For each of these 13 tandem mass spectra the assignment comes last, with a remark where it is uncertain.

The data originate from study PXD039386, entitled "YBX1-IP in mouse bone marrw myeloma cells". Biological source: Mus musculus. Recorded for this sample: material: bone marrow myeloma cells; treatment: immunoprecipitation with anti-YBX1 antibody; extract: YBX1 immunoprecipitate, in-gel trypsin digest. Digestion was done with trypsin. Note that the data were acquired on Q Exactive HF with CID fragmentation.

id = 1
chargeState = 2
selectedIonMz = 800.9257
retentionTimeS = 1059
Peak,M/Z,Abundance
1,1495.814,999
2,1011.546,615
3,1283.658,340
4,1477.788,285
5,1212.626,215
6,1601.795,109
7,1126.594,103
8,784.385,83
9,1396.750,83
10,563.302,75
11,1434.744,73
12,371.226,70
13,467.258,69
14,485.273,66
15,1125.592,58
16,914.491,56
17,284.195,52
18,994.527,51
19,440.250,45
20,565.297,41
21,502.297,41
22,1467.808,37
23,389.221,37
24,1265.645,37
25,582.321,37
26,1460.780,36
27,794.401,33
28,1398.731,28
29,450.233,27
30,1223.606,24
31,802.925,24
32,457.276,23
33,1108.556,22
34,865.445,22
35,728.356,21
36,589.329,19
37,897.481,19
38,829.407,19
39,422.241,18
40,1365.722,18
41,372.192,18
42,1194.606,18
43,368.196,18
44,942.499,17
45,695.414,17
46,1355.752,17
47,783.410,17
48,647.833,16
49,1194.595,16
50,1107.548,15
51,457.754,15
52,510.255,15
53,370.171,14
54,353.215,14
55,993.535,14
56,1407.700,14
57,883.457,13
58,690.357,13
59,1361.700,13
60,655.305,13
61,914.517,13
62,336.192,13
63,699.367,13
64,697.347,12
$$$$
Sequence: VLASNPIM[Carbamidomethyl]ESIGNAK - 0.70
Peak identities:
  389.22 y4
  502.30 y5
  589.33 y6
  510.26 y9^2
  284.20 b3
  371.23 b4
  485.27 b5
  582.32 b6
  695.41 b7
  883.46 b8
  1212.63 b11
  372.19 y4-17
  353.22 b4-18
  467.26 b5-18
  565.30 b6-17
  865.45 b8-18
  1194.61 b11-18
  457.28 a5

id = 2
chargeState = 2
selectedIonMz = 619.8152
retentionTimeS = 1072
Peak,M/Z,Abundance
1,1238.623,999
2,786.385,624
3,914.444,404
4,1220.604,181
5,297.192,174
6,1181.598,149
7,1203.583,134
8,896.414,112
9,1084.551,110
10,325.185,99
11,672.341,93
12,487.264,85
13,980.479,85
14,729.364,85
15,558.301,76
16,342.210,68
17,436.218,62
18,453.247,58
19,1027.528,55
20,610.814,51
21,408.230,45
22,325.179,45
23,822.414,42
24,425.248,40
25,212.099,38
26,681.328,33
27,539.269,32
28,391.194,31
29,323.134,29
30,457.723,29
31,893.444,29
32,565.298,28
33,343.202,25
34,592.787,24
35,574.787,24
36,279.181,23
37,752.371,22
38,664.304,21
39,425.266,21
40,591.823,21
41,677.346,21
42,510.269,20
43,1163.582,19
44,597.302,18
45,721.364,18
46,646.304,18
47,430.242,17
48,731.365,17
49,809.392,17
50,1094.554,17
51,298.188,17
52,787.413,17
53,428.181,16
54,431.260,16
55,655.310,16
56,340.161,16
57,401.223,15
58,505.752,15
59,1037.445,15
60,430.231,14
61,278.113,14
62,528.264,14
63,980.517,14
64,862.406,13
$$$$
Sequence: GPGLQGGNAGSPAR - 0.99
Species: Mus musculus
Peak identities:
  343.20 y3
  430.24 y4
  487.26 y5
  558.30 y6
  672.34 y7
  729.36 y8
  786.39 y9
  914.44 y10
  457.72 y10^2
  1027.53 y11
  1084.55 y12
  1181.60 y13
  212.10 b3
  325.19 b4
  453.25 b5
  510.27 b6
  681.33 b8
  752.37 b9
  809.39 b10
  896.41 b11
  655.31 y7-17
  505.75 y11-17^2
  1163.58 y13-18
  436.22 b5-17
  664.30 b8-17
  297.19 a4
  425.25 a5
  610.81 prec-18^2
  1238.62 prec

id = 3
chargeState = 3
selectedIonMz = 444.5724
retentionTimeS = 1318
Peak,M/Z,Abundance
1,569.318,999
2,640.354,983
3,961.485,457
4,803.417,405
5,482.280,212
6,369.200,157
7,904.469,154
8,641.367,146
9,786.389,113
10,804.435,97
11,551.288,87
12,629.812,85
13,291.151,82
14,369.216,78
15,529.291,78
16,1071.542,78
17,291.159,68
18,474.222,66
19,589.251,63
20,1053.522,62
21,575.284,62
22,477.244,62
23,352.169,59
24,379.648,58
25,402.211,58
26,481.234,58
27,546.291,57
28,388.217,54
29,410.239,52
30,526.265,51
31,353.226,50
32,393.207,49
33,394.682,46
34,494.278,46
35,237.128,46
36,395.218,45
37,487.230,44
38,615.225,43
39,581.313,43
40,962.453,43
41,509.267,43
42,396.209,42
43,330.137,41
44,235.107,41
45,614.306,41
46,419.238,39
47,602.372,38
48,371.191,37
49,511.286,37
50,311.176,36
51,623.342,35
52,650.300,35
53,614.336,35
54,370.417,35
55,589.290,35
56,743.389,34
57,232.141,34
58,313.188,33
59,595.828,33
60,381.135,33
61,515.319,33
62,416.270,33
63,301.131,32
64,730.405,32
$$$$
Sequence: [Carbamidomethyl]-LSLGTYASLHGR - 0.85
Species: Mus musculus
Peak identities:
  232.14 y2
  369.20 y3
  482.28 y4
  569.32 y5
  640.35 y6
  803.42 y7
  402.21 y7^2
  904.47 y8
  961.49 y9
  581.31 y11^2
  352.17 y3-17
  786.39 y7-17
  393.21 y7-18^2
  410.24 b4-18
  511.29 b5-18
  235.11 int. YA

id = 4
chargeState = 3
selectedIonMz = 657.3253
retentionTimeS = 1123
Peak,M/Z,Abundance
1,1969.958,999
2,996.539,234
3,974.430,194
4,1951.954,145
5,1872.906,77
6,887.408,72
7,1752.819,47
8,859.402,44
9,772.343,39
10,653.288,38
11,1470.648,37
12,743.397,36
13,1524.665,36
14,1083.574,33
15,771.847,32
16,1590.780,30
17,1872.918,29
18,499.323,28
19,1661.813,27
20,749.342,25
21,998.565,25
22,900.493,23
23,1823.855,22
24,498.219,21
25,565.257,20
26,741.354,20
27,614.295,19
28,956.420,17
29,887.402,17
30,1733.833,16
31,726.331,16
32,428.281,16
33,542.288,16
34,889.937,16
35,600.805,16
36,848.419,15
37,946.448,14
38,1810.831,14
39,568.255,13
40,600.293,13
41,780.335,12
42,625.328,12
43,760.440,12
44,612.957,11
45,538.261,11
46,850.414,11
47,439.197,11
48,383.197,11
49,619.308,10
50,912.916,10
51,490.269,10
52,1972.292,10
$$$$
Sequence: PPNAGESPHSPGVEDAPIAK - 0.99
Species: Mus musculus
Peak identities:
  428.28 y4
  499.32 y5
  743.40 y7
  996.54 y10
  1083.57 y11
  542.29 y11^2
  1590.78 y16
  1661.81 y17
  1872.91 y19
  653.29 b7
  887.40 b9
  974.43 b10
  614.30 b13^2
  771.85 b16^2
  1752.82 b18
  1823.86 b19
  956.42 b10-18
  1524.67 b16-18
  859.40 a9
  1969.96 prec
  498.22 int. PGVED
  772.34 b16^2 iso1

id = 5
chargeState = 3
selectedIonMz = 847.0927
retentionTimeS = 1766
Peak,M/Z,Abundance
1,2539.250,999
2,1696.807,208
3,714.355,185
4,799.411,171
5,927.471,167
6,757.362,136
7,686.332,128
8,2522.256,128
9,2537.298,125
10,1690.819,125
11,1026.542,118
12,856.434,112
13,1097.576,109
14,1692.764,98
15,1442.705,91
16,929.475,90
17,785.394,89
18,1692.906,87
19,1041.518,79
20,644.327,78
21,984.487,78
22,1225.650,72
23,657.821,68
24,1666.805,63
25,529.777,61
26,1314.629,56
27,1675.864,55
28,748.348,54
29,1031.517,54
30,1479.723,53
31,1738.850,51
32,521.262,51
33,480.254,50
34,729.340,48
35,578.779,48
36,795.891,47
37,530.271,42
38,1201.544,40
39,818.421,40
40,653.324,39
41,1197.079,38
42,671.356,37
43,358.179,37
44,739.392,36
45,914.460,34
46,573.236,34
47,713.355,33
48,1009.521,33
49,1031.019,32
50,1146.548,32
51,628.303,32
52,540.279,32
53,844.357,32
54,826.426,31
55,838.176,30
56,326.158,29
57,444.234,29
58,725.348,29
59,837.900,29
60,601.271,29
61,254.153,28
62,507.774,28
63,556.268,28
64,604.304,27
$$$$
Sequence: TALH[Carbamidomethyl]YAAAQGC[Carbamidomethyl]LQAVQLLC[Carbamidomethyl]EHK - 0.45; alternatively [Carbamidomethyl]-TALHYAAAQGC[Carbamidomethyl]LQAVQLLC[Carbamidomethyl]EHK - 0.25
The doubt is over which residue is modified.
Peak identities (best match):
  573.24 y4
  686.33 y5
  799.41 y6
  927.47 y7
  1026.54 y8
  1097.58 y9
  1225.65 y10
  480.25 b4
  714.36 b6
  785.39 b7
  856.43 b8
  984.49 b9
  1041.52 b10
  521.26 b10^2
  1201.54 b11
  601.27 b11^2
  1314.63 b12
  657.82 b12^2
  1442.71 b13
  757.36 b14^2
  1197.08 b21^2
  1009.52 y8-17
  540.28 y9-18^2
  604.30 y10-18^2
  1666.81 y14-17
  748.35 b14-18^2
  2539.25 prec

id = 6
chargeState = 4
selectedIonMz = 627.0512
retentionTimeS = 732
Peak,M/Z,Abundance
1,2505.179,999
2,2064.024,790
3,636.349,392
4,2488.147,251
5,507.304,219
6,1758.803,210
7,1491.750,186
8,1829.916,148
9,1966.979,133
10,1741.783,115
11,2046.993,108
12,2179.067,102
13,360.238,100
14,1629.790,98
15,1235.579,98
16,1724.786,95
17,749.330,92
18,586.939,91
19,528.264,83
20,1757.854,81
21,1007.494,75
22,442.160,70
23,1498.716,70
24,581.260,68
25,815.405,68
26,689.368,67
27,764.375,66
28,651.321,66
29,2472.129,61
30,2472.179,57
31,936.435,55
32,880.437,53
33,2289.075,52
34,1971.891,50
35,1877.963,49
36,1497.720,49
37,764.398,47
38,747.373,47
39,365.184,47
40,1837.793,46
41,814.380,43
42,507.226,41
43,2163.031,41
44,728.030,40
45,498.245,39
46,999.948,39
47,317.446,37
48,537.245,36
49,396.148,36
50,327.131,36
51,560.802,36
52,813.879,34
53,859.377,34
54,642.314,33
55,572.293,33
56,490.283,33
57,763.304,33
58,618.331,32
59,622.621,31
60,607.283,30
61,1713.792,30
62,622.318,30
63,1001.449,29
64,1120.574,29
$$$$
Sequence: [Glu->pyro-Glu]-ESQDPHSIHDKELQDQEFGKR - 0.65
Peak identities:
  360.24 y3
  507.30 y4
  636.35 y5
  764.40 y6
  1007.49 y8
  1120.57 y9
  560.80 y9^2
  689.37 y11^2
  498.25 y12^3
  1629.79 y13
  815.41 y13^2
  1829.92 y15
  1966.98 y16
  2064.02 y17
  2179.07 y18
  327.13 b3
  442.16 b4
  763.30 b7
  507.23 b9^2
  1498.72 b13
  813.88 b14^2
  1741.78 b15
  581.26 b15^3
  999.95 b17^2
  490.28 y4-17
  618.33 y5-18
  747.37 y6-17
  2046.99 y17-17
  2289.08 y19-18
  1713.79 a15
  2505.18 prec
  572.29 int. PHSIH
  814.38 b14^2 iso1

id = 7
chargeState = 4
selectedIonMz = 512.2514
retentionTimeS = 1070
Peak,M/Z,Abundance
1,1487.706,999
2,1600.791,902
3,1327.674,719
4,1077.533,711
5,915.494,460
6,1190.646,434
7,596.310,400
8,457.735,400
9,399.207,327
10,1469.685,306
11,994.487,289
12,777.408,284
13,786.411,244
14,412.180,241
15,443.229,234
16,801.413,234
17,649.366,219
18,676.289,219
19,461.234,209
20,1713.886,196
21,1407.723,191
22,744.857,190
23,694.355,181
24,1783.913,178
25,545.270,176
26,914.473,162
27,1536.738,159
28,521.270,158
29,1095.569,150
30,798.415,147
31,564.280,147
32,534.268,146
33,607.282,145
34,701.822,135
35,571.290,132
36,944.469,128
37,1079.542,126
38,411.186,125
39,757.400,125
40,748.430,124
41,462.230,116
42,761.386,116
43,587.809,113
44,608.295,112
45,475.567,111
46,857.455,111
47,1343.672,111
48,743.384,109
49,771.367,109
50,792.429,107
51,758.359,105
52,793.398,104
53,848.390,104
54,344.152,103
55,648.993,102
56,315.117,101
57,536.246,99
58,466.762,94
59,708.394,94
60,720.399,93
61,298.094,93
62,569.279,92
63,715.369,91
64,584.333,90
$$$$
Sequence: TC[Carbamidomethyl]AILC[Carbamidomethyl]HIYHH[Carbamidomethyl]ALHSR - 0.60; alternatively TC[Carbamidomethyl]AILC[Carbamidomethyl]HIYH[Carbamidomethyl]HALHSR - 0.10
The doubt is over which residue is modified.
Peak identities (best match):
  399.21 y3
  777.41 y6
  914.47 y7
  457.74 y7^2
  1077.53 y8
  1327.67 y10
  443.23 y10^3
  1487.71 y11
  1600.79 y12
  534.27 y12^3
  1713.89 y13
  857.46 y13^2
  648.99 y15^3
  1469.69 y11-18
  315.12 b3-18
  298.09 int. C[Carbamidomethyl]H
  608.30 int. IYHH[Carbamidomethyl]

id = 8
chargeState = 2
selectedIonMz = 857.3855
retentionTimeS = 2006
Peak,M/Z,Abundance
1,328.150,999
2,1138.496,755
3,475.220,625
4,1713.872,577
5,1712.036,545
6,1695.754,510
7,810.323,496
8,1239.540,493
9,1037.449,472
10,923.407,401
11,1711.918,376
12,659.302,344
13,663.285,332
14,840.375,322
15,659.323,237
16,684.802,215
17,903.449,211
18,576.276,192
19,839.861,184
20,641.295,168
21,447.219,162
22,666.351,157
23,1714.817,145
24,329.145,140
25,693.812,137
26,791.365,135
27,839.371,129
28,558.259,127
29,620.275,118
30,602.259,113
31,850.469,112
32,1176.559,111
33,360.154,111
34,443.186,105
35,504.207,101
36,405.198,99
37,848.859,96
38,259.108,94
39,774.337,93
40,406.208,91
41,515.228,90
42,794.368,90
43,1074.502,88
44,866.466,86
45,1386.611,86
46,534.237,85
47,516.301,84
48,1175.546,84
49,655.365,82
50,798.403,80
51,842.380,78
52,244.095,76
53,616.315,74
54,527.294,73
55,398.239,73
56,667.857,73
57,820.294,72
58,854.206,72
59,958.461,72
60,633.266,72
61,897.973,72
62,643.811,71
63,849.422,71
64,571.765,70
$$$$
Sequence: [Formyl]-VAEFTTNLM[Oxidation]EEEEK - 0.85
Species: Mus musculus
Peak identities:
  405.20 y3
  534.24 y4
  663.29 y5
  810.32 y6
  923.41 y7
  1037.45 y8
  1138.50 y9
  1239.54 y10
  620.28 y10^2
  1386.61 y11
  693.81 y11^2
  328.15 b3
  475.22 b4
  576.28 b5
  791.37 b7
  1074.50 y9-64
  1175.55 y10-64
  684.80 y11-18^2
  558.26 b5-18
  659.30 b6-18
  774.34 b7-17
  848.86 prec-17^2
  1176.56 y10-64 iso1

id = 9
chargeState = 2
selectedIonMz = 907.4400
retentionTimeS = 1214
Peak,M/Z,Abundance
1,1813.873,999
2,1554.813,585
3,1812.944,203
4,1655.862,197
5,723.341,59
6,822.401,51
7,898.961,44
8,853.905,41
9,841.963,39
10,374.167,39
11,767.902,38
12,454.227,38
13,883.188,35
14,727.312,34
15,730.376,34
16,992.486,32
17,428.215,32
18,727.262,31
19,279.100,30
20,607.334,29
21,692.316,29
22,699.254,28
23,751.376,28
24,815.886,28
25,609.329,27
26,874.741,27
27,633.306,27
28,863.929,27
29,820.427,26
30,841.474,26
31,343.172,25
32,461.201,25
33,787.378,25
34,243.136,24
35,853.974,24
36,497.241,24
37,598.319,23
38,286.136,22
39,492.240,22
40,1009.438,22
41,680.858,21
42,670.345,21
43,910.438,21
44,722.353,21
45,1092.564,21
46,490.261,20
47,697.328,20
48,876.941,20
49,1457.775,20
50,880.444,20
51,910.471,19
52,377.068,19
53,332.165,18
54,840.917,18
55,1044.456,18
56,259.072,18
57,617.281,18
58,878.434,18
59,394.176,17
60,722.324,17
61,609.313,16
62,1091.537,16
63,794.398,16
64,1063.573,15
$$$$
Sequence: SPFEVYVD[Carbamidomethyl]KSQGDASK - 0.35; alternatively SPFEVYVDK[Carbamidomethyl]SQGDASK - 0.05
The doubt is over which residue is modified.
Peak identities (best match):
  692.32 y7
  820.43 y8
  992.49 y9
  1091.54 y10
  863.93 y15^2
  332.17 b3
  461.20 b4
  723.34 b6
  822.40 b7
  1813.87 prec

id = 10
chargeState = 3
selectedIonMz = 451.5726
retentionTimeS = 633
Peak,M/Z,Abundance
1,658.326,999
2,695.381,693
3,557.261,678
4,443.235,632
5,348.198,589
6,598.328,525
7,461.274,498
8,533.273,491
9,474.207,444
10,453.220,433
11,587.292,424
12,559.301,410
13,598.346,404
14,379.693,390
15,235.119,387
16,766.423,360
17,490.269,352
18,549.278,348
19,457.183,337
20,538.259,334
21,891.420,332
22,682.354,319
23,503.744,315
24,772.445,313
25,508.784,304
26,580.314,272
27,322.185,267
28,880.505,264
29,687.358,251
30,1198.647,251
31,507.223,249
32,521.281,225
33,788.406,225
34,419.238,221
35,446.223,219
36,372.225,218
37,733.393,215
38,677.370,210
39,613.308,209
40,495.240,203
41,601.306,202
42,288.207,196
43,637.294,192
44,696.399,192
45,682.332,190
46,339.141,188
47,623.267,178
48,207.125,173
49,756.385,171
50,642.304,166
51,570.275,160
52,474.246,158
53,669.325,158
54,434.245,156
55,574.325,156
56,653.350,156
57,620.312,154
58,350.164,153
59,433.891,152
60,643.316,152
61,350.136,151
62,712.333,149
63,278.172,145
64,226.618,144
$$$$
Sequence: [Glu->pyro-Glu]-EQPHLAPHNSLK - 0.70
Peak identities:
  461.27 y4
  598.33 y5
  695.38 y6
  348.20 y6^2
  766.42 y7
  508.78 y9^2
  474.21 b4
  587.29 b5
  658.33 b6
  503.74 b9^2
  580.31 y5-18
  677.37 y6-18
  457.18 b4-17
  538.26 b10-18^2
  322.19 int. HLA
  339.14 int. HNS
  419.24 int. PHLA
  549.28 int. PHNSL
  653.35 int. PHLAPH

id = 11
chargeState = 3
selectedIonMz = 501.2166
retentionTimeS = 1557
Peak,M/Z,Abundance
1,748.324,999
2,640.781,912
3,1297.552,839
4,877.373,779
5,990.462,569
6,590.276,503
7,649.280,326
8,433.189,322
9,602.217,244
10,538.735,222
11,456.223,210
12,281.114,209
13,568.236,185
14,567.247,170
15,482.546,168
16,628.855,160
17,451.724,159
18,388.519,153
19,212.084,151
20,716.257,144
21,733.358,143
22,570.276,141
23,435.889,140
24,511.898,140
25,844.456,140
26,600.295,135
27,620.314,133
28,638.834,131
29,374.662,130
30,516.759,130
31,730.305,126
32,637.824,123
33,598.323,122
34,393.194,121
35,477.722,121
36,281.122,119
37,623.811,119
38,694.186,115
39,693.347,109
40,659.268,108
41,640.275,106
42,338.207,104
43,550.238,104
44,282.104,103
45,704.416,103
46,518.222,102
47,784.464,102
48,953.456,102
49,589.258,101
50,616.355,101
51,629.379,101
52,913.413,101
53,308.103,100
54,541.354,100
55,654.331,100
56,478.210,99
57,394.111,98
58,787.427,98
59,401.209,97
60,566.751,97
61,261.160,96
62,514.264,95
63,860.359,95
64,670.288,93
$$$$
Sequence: GFC[Carbamidomethyl]FLEYEDH[Carbamidomethyl]K - 0.50; alternatively GFC[Carbamidomethyl]FLEYED[Carbamidomethyl]HK - 0.15
The doubt is over which residue is modified.
Peak identities (best match):
  456.22 y3
  748.32 y5
  374.66 y5^2
  877.37 y6
  990.46 y7
  1297.55 y9
  649.28 y9^2
  433.19 y9^3
  567.25 y4-18
  568.24 y4-17
  730.31 y5-18
  860.36 y6-17
  640.28 y9-18^2
  602.22 int. YEDH[Carbamidomethyl]

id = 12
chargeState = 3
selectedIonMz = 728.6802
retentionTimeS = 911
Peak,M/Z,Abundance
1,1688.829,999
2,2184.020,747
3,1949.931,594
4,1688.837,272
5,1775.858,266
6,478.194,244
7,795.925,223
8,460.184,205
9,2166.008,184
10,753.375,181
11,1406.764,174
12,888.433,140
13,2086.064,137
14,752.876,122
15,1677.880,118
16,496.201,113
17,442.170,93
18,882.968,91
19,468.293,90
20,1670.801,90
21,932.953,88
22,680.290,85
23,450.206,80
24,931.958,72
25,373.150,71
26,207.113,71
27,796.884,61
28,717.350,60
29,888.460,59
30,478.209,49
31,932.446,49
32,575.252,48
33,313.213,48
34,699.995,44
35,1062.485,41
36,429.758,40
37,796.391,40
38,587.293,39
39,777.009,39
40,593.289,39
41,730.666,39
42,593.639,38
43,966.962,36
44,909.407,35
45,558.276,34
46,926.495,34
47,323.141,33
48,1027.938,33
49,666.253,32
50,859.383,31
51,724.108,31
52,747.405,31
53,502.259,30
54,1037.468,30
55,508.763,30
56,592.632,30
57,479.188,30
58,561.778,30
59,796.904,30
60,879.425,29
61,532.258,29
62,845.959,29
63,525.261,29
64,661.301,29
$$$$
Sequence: SFSSSPSPSPTPS[Phospho]PHRPPVR - 0.80
Peak identities:
  468.29 y4
  429.76 y7^2
  561.78 y9^2
  752.88 y13^2
  796.39 y14^2
  1688.83 y15
  1775.86 y16
  888.43 y16^2
  931.96 y17^2
  1949.93 y18
  496.20 b5
  680.29 b7
  1062.49 b11
  1406.76 y13-98
  747.41 y14-98^2
  795.93 y15-98^2
  1677.88 y16-98
  879.43 y16-18^2
  882.97 y17-98^2
  966.96 y18-17^2
  478.19 b5-18
  575.25 b6-18
  207.11 a2
  2184.02 prec
  753.38 y13^2 iso1

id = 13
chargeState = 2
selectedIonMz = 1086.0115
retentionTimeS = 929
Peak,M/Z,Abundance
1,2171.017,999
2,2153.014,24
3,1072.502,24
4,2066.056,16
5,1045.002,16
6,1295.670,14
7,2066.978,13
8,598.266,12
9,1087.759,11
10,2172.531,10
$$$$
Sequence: LAVC[Carbamidomethyl]GNPATSQPVTSSN[Deamidated]HSSR - 0.50
Peak identities:
  1072.50 y10
  598.27 b6-17
  2171.02 prec